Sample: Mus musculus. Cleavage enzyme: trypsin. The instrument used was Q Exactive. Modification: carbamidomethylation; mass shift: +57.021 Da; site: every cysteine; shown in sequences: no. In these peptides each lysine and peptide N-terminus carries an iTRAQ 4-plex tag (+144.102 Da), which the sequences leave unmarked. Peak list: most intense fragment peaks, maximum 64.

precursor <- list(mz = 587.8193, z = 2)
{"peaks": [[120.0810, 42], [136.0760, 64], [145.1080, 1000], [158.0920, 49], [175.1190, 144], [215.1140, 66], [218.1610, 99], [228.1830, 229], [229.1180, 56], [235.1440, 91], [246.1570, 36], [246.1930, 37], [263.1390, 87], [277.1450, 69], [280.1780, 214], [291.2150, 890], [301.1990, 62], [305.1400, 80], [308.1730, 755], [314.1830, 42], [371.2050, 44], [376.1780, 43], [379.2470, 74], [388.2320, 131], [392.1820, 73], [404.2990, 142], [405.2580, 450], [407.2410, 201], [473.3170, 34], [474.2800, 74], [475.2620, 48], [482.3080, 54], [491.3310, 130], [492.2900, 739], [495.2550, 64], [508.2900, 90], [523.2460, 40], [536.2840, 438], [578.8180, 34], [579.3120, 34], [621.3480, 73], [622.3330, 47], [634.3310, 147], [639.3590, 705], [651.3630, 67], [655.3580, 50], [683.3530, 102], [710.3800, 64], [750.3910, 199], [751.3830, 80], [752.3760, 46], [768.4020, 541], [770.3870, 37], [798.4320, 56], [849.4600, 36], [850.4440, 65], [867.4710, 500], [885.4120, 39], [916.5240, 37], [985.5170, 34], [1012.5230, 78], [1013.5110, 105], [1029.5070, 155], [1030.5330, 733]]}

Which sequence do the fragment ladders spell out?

The precursor appears at m/z 587.8193 with charge 2+; its neutral mass is 1173.624 Da.

From a start of water plus a proton (19.018), the y ions read from the C-terminal end:
y1 291.2150: +272.1972 = K(+144.10)
y2 405.2580: +114.0430 = N
y3 492.2900: +87.0320 = S
y4 639.3590: +147.0690 = F
y5 768.4020: +129.0430 = E
y6 867.4710: +99.0690 = V
The last y ion falls 307.16 short of MH+, which corresponds to Y with the terminal +144.10

b series | from N-terminus | start H+ (1.007):
b1 308.1730: +307.1657 = Y with the terminal +144.10
b2 407.2410: +99.0680 = V
b3 536.2840: +129.0430 = E
b4 683.3530: +147.0690 = F
b5 770.3870: +87.0340 = S
What remains between the final b ion and the whole peptide (MH+, less water)? 386.23 = possibly K(+144.10) + N

YVEFSNK, calculated mass 1173.627 Da, is the peptide that was matched.

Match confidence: secure
Peak identities:
| m/z | ion |
|---|---|
| 120.0810 | imm. F |
| 136.0760 | imm. Y |
| 145.1080 | tag ion |
| 229.1180 | int VE |
| 280.1780 | a1 |
| 291.2150 | y1 |
| 308.1730 | b1 |
| 379.2470 | a2 |
| 388.2320 | y2-NH3 |
| 405.2580 | y2 |
| 407.2410 | b2 |
| 474.2800 | y3-H2O |
| 475.2620 | y3-NH3 |
| 492.2900 | y3 |
| 508.2900 | a3 |
| 536.2840 | b3 |
| 578.8180 | precursor-H2O 2+ |
| 579.3120 | precursor-NH3 2+ |
| 621.3480 | y4-H2O |
| 622.3330 | y4-NH3 |
| 639.3590 | y4 |
| 655.3580 | a4 |
| 683.3530 | b4 |
| 750.3910 | y5-H2O |
| 752.3760 | b5-H2O |
| 768.4020 | y5 |
| 770.3870 | b5 |
| 849.4600 | y6-H2O |
| 850.4440 | y6-NH3 |
| 867.4710 | y6 |